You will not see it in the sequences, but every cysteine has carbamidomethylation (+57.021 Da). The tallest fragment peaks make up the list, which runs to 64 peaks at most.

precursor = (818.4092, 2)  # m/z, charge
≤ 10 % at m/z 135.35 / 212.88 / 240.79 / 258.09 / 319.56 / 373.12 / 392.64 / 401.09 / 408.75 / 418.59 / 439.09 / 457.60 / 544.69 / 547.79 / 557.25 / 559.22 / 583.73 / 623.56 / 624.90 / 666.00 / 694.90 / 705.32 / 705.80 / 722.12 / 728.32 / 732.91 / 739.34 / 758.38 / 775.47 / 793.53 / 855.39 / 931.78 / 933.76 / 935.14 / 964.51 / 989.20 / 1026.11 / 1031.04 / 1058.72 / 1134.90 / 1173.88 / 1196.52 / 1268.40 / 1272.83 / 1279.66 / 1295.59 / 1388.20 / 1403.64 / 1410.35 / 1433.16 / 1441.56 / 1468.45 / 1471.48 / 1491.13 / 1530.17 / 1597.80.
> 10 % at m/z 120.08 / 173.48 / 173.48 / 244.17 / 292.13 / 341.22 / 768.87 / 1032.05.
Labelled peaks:
ion	m/z
Imm-F	120.08
y2+	244.17
y3+	341.22
int(PCD)	373.12
b5+	559.22
y13++	768.87
y8+	964.51
y11+	1279.66
b11+	1295.59
Proposed sequence: VPCDSLFTIFDPPK (90%)
Modifications: only the fixed ones
Mass error: +1.5 ppm
Explained intensity: 24%
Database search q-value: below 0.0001
Organism: Chlamydomonas reinhardtii
Neutral mass: 1634.804 Da

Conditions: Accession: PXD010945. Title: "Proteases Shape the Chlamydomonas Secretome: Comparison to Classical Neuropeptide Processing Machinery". The sample was prepared from Chlamydomonas reinhardtii. The sample: material: soluble secretome of mating gametes; extract: SDS-PAGE gel slice, tryptic digest. Peptides were generated by digestion with trypsin. The peptide ions were fragmented by HCD; the mass spectrometer was Orbitrap Fusion.